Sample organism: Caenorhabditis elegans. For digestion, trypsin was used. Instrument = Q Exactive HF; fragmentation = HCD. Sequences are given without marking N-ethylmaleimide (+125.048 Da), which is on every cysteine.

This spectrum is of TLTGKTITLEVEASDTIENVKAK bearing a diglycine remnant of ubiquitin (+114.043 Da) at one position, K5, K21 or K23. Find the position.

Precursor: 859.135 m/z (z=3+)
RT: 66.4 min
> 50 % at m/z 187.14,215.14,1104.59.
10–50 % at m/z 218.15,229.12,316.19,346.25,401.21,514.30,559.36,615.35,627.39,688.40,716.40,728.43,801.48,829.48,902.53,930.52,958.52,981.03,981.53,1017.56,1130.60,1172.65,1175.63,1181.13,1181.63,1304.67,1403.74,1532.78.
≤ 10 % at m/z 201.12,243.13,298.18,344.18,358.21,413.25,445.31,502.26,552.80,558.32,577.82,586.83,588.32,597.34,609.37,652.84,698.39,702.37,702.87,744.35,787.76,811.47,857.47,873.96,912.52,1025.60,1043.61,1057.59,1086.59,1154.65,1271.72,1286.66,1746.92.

Answer: K5 (TLTGK[+114.0429]TITLEVEASDTIENVKAK). Agreement with y10 at 1104.59, y11 at 1175.63 and y12 at 1304.67 is found for K5 but not for K21. What is seen for y10 at 1104.59, y11 at 1175.63 and y12 at 1304.67 fits K5 and does not fit K23.

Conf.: almost certain, 99%
What each peak is:
- a2, 187.14
- y2-NH3, 201.12
- b2, 215.14
- y2, 218.15
- internal EV, 229.12
- internal LE, 243.13
- b3-H2O, 298.18
- b3, 316.19
- internal TLE, 344.18
- y3, 346.25
- internal TGK[+114.0429], 401.21
- internal NVKA, 413.25
- y4, 445.31
- internal TGK[+114.0429]T, 502.26
- internal LTGK[+114.0429], 514.30
- y10²⁺, 552.80
- y5, 559.36
- b10-H2O²⁺, 577.82
- b10²⁺, 586.83
- y11²⁺, 588.32
- b5-H2O, 597.34
- b5, 615.35
- y12²⁺, 652.84
- y6, 688.40
- b6-H2O, 698.39
- y13²⁺, 702.37
- y13²⁺ M+1, 702.87
- b6, 716.40
- y21³⁺, 787.76
- y7, 801.48
- b7-H2O, 811.47
- b7, 829.48
- y16²⁺, 873.96
- y8, 902.53
- b8-H2O, 912.52
- b8, 930.52
- y18²⁺, 981.03
- y18²⁺ M+1, 981.53
- y9, 1017.56
- b9-H2O, 1025.60
- b9, 1043.61
- y10-H2O, 1086.59
- y10, 1104.59
- y20²⁺, 1130.60
- b10-H2O, 1154.65
- b10, 1172.65
- y11, 1175.63
- y21²⁺, 1181.13
- y21²⁺ M+1, 1181.63
- b11, 1271.72
- y12-H2O, 1286.66
- y12, 1304.67
- y13, 1403.74
- y14, 1532.78
- y16, 1746.92